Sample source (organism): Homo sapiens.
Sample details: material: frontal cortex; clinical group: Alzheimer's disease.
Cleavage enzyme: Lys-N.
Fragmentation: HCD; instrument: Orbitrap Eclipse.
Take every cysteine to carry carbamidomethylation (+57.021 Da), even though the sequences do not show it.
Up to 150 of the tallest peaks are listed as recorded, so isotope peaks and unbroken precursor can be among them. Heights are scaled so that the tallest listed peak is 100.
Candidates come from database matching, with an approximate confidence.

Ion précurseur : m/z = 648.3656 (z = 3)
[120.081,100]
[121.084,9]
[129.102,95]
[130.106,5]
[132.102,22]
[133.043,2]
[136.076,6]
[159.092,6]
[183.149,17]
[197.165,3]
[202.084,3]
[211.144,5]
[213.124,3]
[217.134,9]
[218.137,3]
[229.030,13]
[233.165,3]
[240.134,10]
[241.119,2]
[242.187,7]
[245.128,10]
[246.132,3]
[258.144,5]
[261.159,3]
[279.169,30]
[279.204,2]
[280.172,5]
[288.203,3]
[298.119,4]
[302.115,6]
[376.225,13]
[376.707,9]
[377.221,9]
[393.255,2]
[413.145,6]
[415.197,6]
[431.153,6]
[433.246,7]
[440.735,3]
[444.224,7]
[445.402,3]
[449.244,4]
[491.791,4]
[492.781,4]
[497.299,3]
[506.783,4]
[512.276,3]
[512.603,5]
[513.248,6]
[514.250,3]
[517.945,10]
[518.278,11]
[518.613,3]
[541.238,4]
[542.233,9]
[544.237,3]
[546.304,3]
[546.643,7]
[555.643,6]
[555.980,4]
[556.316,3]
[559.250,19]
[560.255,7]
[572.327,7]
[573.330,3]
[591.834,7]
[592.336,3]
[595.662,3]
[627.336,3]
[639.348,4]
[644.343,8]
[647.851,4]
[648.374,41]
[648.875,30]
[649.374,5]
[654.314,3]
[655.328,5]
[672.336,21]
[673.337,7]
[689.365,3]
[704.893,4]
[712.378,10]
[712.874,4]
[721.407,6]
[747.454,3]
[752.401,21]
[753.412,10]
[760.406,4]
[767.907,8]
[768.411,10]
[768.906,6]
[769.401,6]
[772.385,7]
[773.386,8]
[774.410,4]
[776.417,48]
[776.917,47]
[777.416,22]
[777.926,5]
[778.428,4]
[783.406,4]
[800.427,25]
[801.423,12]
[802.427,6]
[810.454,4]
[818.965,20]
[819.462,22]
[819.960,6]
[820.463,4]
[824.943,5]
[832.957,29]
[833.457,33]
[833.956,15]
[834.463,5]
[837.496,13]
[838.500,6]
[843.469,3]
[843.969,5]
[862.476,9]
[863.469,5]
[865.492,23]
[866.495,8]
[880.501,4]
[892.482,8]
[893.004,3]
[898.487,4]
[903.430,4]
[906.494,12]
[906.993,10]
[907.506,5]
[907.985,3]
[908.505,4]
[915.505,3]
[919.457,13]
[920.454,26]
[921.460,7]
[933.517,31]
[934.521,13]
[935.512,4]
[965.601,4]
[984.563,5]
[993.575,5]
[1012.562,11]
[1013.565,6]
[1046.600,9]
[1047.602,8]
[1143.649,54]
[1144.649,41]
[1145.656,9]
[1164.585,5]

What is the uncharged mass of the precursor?
By the relation M = (m/z − 1.00728) × 3, M is 1942.075 Da.

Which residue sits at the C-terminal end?
That is leucine or isoleucine (L/I).

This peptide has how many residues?
A total of 16 residues.

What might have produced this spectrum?
KEWDLKPIADRAQIFL 99%

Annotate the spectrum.
y(1) +L at 132.102, y(2) +F at 279.169, y(6) at 747.454, y(7) +D at 862.476, y(8) +A at 933.517, y(9) +I at 1046.600, y(10) +P at 1143.649, y(10)++ at 572.327, y(14)++ at 843.469, y(15)++ +E at 907.985, b(2) +KE at 258.144, b(3) +W at 444.224, b(4) +D at 559.250, b(5) +L at 672.336, b(6) +K at 800.427, b(7)++ +P at 449.244, b(13)++ at 776.417, b(14)++ +I at 832.957, b(15)++ +F at 906.494, y(2)-H2O at 261.159, y(8)-H2O at 915.505, b(2)-H2O at 240.134, b(2)-NH3 at 241.119, b(4)-H2O at 541.238, b(6)-NH3 at 783.406, b(7)-NH3++ at 440.735, b(13)-NH3++ at 767.907, a(5) at 644.343, int PI-CO at 183.149, int PI at 211.144, int LK at 242.187, int WD at 302.115, int EWD-H2O at 413.145, int WDL at 415.197, int EWD at 431.153, int EWDL at 544.237, imm F at 120.081, imm W at 159.092, imm F 13C at 121.084, y(2) 13C at 280.172, b(4) 13C at 560.255, b(5) 13C at 673.337, b(13)-NH3++ 13C at 768.411, b(13)-NH3++ 13C2 at 768.906, b(13)-NH3++ 13C3 at 769.401, b(13)++ 13C at 776.917, b(13)++ 13C2 at 777.416, b(6) 13C at 801.423, b(6) 13C2 at 802.427, b(14)++ 13C at 833.457, b(14)++ 13C2 at 833.956, b(14)++ 13C3 at 834.463, y(14)++ 13C at 843.969, b(15)++ 13C at 906.993, y(8) 13C at 934.521, y(9) 13C at 1047.602, y(10) 13C at 1144.649, y(10) 13C2 at 1145.656

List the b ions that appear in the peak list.
b2, b3, b4, b5, b6, b7, b13, b14 and b15.

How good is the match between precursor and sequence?
The m/z should be 648.3632 in theory, so the error is +3.8 ppm.

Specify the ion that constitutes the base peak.
mz=120.081; ion=imm F; description=the immonium ion of phenylalanine

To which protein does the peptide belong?
Delta-1-pyrroline-5-carboxylate dehydrogenase, mitochondrial (ALDH4A1, P30038), residues 114 to 129.